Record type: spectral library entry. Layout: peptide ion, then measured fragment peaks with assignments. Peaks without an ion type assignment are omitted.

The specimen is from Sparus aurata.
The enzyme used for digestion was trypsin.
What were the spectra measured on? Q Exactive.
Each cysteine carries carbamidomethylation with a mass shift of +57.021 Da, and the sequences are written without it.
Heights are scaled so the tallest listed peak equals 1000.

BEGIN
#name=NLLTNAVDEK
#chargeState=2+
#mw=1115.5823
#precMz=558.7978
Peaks
84.04 137 immonium E-18
84.08 473 immonium K-17
86.10 1000 immonium L/I
87.06 75 a1
88.04 138 immonium D
101.11 47 immonium K
102.05 87 immonium E
129.10 569 y1-18
130.09 110 y1-17
147.11 206 y1
200.14 559 a2
228.13 176 b2
258.14 66 y2-18
276.15 50 y2
287.13 49 internal TNA
341.22 79 b3
391.18 85 y3
675.33 60 y6
776.37 170 y7
889.46 167 y8
END
Estimated confidence: firm